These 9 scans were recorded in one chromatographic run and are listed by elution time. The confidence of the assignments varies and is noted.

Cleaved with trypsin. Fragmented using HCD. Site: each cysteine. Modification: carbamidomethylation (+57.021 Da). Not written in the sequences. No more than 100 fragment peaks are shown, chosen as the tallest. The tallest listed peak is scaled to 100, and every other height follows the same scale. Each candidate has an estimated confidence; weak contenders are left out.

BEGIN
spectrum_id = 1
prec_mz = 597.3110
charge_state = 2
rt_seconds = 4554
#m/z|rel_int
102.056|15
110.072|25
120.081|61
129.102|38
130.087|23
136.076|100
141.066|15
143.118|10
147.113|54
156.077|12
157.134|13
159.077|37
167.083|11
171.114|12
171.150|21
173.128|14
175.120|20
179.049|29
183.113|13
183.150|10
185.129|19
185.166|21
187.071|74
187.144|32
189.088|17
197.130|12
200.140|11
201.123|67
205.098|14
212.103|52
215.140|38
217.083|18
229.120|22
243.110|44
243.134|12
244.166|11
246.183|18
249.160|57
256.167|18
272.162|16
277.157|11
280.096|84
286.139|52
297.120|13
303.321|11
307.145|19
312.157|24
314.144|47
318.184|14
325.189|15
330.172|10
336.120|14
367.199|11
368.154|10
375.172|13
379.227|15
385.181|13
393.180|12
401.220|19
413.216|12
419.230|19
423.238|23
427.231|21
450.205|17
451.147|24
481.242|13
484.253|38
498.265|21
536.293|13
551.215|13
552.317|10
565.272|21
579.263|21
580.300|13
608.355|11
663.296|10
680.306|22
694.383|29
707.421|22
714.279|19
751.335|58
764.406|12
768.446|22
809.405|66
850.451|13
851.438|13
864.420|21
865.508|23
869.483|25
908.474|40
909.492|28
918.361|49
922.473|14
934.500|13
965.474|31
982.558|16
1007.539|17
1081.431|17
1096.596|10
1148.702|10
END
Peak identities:
immonium E: 102.056
y1-H2O: 129.102
y1-NH3: 130.087
immonium Y: 136.076
y1: 147.113
a2: 159.077
b2: 187.071
y2: 246.183
b3: 286.139
int. DGY: 336.120
b4-H2O: 367.199
int. DGYD: 451.147
y6: 694.383
y7: 809.405
y8: 908.474
y9: 1007.539
Call: GEVVDGYDIVK
Confidence in the match: 0.90
Molecular formula: C53H84N12O19; Residues the ladder does not order: G1-E2, G6-I9

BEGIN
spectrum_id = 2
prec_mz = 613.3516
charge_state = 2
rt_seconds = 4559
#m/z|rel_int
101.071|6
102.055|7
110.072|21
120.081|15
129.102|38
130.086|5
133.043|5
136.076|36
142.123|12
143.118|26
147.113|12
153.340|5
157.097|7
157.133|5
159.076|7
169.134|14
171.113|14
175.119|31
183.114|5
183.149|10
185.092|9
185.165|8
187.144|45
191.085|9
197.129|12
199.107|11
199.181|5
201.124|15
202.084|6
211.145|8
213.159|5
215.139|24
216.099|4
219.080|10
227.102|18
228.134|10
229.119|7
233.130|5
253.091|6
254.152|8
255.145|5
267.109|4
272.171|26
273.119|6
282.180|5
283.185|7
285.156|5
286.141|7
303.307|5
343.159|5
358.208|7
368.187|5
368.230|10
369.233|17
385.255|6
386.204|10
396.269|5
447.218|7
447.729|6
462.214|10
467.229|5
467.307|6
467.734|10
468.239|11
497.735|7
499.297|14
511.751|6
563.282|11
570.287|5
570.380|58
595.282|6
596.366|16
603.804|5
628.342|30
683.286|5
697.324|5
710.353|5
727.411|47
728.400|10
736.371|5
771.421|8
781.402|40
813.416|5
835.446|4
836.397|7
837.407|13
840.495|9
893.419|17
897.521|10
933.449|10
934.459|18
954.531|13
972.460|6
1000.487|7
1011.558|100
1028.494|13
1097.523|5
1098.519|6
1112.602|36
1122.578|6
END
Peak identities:
immonium E: 102.055
y1: 175.119
a2: 187.144
b2-H2O: 197.129
b2: 215.139
int. TGG: 216.099
int. GGL: 228.134
b3-H2O: 254.152
y2-NH3: 255.145
y2: 272.171
int. TGGG: 273.119
int. GGGL: 285.156
int. VEN: 343.159
a5: 358.208
b5-H2O: 368.187
y3-NH3: 368.230
y3: 385.255
b5: 386.204
b6: 499.297
y5: 628.342
b8: 727.411
y7: 840.495
y8: 897.521
b10: 954.531
y10: 1011.558
y11: 1112.602
Call: ITGGGLVENIPR
Confidence in the match: 0.99
Molecular formula: C53H92N16O17; Residues the ladder does not order: none

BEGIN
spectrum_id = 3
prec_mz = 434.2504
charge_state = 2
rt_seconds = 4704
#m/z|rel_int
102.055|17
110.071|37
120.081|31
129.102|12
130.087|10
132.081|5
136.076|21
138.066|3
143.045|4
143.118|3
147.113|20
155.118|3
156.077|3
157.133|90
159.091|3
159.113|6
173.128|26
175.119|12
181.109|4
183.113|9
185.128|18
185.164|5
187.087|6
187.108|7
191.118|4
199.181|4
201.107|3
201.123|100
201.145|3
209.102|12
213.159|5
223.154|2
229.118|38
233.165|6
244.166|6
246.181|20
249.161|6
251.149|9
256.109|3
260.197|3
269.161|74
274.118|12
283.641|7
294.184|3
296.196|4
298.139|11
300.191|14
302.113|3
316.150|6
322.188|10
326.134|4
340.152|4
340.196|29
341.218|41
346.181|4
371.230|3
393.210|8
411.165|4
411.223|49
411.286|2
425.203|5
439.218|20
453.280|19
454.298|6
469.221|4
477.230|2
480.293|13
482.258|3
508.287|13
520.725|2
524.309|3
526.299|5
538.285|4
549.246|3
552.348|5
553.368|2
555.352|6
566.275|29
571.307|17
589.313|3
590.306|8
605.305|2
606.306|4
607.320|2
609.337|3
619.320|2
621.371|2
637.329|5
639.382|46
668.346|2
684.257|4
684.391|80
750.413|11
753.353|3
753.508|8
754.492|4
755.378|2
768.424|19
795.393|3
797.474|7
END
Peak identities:
immonium E: 102.055
immonium H: 110.071
a2: 201.123
b2: 229.118
y2-H2O: 251.149
y2: 269.161
b3-H2O: 298.139
int. SVL: 300.191
b3: 316.150
y3-H2O: 322.188
y3: 340.196
int. SVLA: 371.230
y4: 453.280
y5: 552.348
y6-H2O: 621.371
y6: 639.382
y7-H2O: 750.413
y7: 768.424
Call: VESVLAHL
Confidence in the match: 0.99
Molecular formula: C39H66N10O12; Residues the ladder does not order: H7-L8

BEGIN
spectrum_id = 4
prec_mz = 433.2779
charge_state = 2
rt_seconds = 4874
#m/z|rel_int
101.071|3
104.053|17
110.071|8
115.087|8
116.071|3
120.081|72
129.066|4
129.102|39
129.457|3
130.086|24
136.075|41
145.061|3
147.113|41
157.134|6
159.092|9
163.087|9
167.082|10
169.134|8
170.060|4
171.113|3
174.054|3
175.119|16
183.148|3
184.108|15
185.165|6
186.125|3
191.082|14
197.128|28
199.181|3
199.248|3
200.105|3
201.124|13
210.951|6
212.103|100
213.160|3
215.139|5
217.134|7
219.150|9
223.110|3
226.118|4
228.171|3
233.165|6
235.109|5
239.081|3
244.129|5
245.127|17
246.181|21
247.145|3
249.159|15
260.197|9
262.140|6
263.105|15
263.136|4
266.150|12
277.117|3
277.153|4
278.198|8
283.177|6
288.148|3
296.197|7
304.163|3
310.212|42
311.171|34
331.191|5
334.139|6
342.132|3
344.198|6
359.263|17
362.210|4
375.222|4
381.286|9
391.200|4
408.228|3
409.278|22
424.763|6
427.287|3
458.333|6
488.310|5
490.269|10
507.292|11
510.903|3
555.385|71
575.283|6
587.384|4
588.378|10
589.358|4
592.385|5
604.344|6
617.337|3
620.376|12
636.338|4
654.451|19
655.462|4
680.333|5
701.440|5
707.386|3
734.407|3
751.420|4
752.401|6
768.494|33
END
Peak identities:
y1-H2O: 129.102
y1-NH3: 130.086
y1: 147.113
a2: 184.108
b2: 212.103
y2-H2O: 228.171
y2: 246.181
y5++: 278.198
a3: 283.177
int. VPV: 296.197
int. PVI: 310.212
b3: 311.171
y3: 359.263
b4-NH3: 391.200
b4: 408.228
int. VPVI: 409.278
p-NH3++: 424.763
y4: 458.333
b5-NH3: 490.269
b5: 507.292
y5: 555.385
a6: 592.385
b6: 620.376
y6: 654.451
b7-H2O: 701.440
y7: 768.494
Call: PNVPVIVK
Confidence in the match: 0.99
Molecular formula: C41H72N10O10; Residues the ladder does not order: none

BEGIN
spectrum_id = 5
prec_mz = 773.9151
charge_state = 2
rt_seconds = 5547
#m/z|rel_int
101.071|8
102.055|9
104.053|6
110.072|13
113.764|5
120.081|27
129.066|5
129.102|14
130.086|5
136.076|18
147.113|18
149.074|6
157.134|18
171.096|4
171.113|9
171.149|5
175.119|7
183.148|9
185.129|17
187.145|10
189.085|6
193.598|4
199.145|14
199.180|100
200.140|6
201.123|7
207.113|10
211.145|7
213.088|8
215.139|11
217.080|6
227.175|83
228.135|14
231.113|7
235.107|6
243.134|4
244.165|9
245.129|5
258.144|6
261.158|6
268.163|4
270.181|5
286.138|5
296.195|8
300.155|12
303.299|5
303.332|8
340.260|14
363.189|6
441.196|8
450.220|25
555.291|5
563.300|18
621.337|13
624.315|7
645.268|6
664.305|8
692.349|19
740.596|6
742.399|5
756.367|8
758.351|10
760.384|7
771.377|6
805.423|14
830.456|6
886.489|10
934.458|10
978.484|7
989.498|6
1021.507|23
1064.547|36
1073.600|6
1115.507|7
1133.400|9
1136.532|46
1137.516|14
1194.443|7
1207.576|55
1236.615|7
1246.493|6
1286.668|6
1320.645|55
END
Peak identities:
immonium E: 102.055
y1-H2O: 129.102
y1-NH3: 130.086
y1: 147.113
int. LA-CO: 157.134
int. LA: 185.129
a2: 199.180
int. IS: 201.123
int. EI-CO: 215.139
b2: 227.175
int. EI: 243.134
y2-H2O: 258.144
int. LAD: 300.155
b3: 340.260
y3: 363.189
y4: 450.220
y5: 563.300
y6: 692.349
b7: 742.399
y7: 805.423
y9: 1021.507
y10: 1136.532
y11: 1207.576
y12: 1320.645
Call: LILADSEIEISSEK
Confidence in the match: 0.99
Molecular formula: C67H115N15O26; Residues the ladder does not order: S6-E7, S12-E13

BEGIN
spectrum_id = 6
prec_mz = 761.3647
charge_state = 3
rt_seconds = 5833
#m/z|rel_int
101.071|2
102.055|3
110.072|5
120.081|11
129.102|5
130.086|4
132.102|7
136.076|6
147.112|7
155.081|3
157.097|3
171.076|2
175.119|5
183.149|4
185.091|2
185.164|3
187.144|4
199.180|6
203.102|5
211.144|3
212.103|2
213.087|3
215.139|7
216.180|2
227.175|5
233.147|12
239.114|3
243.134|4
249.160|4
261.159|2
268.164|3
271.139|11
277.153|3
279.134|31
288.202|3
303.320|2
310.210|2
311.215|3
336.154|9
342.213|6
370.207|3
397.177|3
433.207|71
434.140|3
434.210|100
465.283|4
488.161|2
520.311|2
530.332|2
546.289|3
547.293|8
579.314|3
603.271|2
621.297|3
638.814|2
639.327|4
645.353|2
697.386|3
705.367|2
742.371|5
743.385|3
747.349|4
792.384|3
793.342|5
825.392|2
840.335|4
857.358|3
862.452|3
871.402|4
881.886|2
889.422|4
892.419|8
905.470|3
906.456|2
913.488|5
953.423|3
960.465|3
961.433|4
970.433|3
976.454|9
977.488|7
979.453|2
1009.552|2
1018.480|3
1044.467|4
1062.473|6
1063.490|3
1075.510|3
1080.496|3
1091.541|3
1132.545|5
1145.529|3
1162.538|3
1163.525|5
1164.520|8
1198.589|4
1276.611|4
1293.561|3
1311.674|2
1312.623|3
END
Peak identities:
immonium E: 102.055
immonium H: 110.072
a2: 129.102
y1: 132.102
b2: 157.097
y2-H2O: 215.139
y2: 233.147
b3: 271.139
a4: 342.213
b4: 370.207
b9-NH3: 840.335
b9: 857.358
b18++: 881.886
b10-NH3: 953.423
b10: 970.433
y21++: 1063.490
y13: 1312.623
Call: VGNVGEDDAIPEVSHAGDVSTTL
Confidence in the match: 0.85
Alternatives: other - 0.15
Molecular formula: C95H152N26O39; Residues the ladder does not order: V1-G2, G5-A9, P11-D18, V19-T21

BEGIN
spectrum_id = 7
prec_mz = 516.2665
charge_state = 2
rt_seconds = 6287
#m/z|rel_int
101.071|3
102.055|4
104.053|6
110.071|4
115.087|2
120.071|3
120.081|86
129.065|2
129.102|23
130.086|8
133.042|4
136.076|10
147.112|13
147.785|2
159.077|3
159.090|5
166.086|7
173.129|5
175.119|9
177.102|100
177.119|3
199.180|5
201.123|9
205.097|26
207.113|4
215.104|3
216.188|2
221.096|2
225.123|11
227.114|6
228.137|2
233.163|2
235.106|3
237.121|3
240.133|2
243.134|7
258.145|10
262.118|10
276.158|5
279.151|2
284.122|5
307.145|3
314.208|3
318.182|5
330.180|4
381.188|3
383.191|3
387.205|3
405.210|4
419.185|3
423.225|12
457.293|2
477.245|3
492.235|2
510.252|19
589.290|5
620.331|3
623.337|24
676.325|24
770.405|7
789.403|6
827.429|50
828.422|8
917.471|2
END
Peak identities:
immonium E: 102.055
immonium F: 120.081
y1-H2O: 129.102
y1-NH3: 130.086
y1: 147.112
int. LS-CO: 173.129
a2: 177.102
int. LS: 201.123
b2: 205.097
int. SF-CO: 207.113
int. SF: 235.106
y2-H2O: 258.145
b3: 262.118
y2: 276.158
int. GFL: 318.182
y3-H2O: 405.210
y3: 423.225
y4: 510.252
y5: 623.337
y6: 770.405
y7: 827.429
Call: GFGFLSFEK
Confidence in the match: 0.99
Molecular formula: C51H70N10O13; Residues the ladder does not order: G1-F2

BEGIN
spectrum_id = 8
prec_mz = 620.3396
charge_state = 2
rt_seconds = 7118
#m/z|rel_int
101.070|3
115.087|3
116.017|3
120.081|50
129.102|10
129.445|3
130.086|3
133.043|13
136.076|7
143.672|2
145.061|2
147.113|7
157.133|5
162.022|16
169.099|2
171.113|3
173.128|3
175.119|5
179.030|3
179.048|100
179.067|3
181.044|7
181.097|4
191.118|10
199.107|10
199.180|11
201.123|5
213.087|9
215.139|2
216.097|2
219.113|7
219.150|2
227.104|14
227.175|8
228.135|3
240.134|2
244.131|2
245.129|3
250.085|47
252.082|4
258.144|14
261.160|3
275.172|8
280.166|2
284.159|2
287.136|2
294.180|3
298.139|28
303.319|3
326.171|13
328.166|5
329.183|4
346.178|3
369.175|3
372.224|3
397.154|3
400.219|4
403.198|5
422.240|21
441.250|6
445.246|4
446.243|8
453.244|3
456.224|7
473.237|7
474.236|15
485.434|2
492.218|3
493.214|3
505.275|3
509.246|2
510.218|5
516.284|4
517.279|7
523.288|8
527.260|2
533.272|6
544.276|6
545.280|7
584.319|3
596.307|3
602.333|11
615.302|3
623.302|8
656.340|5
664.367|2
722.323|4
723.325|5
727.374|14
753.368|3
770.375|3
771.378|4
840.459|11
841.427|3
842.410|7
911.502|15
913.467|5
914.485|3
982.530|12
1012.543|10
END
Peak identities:
immonium Q: 101.070
immonium F: 120.081
y1-H2O: 129.102
y1-NH3: 130.086
b2: 145.061
y1: 147.113
b3-H2O: 240.134
b3: 258.144
y2: 294.180
b4: 329.183
a5: 372.224
b5: 400.219
y3: 441.250
y5: 656.340
y6: 727.374
y7: 840.459
y8: 911.502
y9: 982.530
Call: SGLAALASQFFK
Confidence in the match: 0.99
Molecular formula: C58H90N14O16; Residues the ladder does not order: S1-G2, S8-Q9

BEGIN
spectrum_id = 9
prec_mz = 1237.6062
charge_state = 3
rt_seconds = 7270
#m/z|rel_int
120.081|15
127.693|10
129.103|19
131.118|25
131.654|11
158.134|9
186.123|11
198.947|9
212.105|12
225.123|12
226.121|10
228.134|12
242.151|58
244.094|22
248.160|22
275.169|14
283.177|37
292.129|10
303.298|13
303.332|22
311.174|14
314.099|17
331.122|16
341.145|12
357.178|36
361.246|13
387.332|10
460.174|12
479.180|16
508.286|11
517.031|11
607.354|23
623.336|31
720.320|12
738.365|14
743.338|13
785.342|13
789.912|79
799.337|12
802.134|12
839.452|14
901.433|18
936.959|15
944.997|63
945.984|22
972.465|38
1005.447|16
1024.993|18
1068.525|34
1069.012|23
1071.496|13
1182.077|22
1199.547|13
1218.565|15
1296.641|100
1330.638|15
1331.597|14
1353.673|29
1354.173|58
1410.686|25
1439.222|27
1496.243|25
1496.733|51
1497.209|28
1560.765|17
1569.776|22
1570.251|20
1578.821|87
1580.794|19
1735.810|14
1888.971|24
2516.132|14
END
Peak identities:
immonium F: 120.081
y1-H2O: 129.103
int. GK: 186.123
int. PN: 212.105
b2-NH3: 225.123
int. PQ: 226.121
int. LN: 228.134
b2: 242.151
int. QD: 244.094
y2: 248.160
int. PGK: 283.177
int. PNV: 311.174
int. QDS: 331.122
b3: 357.178
y3: 361.246
int. DSEF: 479.180
int. PGKPQ: 508.286
int. PGKPQV: 607.354
y5: 623.336
b6: 720.320
y6: 738.365
y14++: 789.912
y15++: 839.452
y7: 901.433
y17++: 944.997
y8: 972.465
b9: 1005.447
y18++: 1024.993
y19++: 1068.525
y21++: 1182.077
b22-NH3++: 1199.547
y11: 1296.641
b12-H2O: 1330.638
b12-NH3: 1331.597
y24++: 1353.673
y24++ 13C: 1354.173
y27++: 1496.243
y27++ 13C: 1496.733
y28-H2O++: 1560.765
y28++: 1569.776
y14: 1578.821
y17: 1888.971
Call: IQDSEFN(deam)GITELNLSCPNVPGKPQVAYDFDLTK
Confidence in the match: 0.80
Alternatives: IQDSEFNGITELN(deam)LSCPNVPGKPQVAYDFDLTK - 0.05